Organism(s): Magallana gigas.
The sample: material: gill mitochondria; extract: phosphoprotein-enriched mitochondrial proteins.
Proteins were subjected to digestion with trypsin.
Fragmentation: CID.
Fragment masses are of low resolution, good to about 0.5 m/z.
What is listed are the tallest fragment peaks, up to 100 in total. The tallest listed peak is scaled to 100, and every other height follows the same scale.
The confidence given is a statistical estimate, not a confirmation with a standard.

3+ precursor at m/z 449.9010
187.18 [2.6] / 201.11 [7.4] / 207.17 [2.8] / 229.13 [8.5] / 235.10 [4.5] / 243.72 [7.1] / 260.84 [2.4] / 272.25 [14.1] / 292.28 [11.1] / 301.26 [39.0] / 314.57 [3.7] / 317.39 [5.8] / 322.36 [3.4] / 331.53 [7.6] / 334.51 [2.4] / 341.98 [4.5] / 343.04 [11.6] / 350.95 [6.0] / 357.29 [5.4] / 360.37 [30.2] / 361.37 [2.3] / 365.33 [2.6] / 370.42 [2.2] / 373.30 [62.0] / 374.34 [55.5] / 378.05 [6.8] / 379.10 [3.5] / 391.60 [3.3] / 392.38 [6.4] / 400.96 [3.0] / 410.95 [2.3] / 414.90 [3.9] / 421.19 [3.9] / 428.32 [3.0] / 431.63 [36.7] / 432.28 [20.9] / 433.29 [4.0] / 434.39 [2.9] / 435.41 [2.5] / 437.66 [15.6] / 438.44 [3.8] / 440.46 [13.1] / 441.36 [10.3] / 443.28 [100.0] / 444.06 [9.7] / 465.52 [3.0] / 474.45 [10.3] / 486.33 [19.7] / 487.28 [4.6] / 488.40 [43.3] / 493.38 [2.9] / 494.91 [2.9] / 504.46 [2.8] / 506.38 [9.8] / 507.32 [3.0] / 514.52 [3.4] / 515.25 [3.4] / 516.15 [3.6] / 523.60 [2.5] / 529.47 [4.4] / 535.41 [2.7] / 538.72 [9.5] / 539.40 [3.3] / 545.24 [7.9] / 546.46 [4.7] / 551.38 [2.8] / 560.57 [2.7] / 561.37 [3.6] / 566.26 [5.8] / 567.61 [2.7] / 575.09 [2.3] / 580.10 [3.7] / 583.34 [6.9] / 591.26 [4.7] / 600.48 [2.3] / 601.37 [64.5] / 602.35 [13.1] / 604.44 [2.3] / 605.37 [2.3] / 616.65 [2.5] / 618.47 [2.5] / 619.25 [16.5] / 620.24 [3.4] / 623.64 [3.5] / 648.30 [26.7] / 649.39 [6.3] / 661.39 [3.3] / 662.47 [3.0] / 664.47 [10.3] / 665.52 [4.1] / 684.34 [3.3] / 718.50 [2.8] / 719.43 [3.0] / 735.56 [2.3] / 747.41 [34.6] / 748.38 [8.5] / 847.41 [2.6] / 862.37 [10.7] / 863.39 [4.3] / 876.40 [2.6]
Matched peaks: 272.25 is y2, 373.30 is y3, 486.33 is y4, 601.37 is y5, 301.26 is y5++, 428.32 is b4, 591.26 is b5, 648.30 is b6, 747.41 is b7, 862.37 is b8, 431.63 is b8++, 488.40 is b9++, 538.72 is b10++, 487.28 is y4 isotope, 602.35 is y5 isotope, 649.39 is b6 isotope, 748.38 is b7 isotope, 863.39 is b8 isotope
Proposed sequence: KPSDYGVDITPR
How sure: high
Formula: C59H94N16O20; Monoisotopic mass: 1346.6830 Da; Cleavages seen: 7 of 11; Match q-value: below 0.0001; Neutral mass: 1346.681 Da; Residues whose order the peaks leave open: K1-D4, P11-R12